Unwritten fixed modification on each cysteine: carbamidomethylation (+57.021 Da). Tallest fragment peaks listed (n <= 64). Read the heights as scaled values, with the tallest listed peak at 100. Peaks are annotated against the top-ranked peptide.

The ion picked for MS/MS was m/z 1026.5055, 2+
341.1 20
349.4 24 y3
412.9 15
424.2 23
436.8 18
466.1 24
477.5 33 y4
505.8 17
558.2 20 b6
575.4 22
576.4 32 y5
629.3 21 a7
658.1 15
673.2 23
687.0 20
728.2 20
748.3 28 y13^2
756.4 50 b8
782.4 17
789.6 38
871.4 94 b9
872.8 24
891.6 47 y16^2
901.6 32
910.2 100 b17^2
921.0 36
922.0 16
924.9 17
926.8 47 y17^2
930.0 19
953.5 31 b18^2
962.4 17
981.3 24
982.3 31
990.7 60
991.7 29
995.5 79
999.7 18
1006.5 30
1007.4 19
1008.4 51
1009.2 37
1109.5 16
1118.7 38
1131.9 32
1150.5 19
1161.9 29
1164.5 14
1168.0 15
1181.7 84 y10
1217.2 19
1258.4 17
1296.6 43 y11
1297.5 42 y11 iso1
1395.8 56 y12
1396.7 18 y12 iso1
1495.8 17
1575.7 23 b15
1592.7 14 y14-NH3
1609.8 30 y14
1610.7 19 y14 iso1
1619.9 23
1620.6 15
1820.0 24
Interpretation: AKAGDDVVDAEFEEVKDSK [0.99]
Chemical formula: C87H138N22O35 | Monoisotopic mass: 2050.9695 Da | Precursor error: +13.1 ppm | Bonds covered: 12 of 18 | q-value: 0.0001 | Precursor neutral mass: 2050.996 Da | Residues the ladder does not order: A1-K2, G4-D5, A10-E14

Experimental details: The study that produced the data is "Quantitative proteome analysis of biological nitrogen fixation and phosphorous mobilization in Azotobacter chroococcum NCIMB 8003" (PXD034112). Sample conditions: organism: Azotobacter chroococcum; strain: NCIMB 8003; material: cells. Proteolysis was carried out with trypsin. Spectra were acquired by CID fragmentation; the instrument was Orbitrap Fusion. Expect fragment mass errors of up to 0.5 m/z.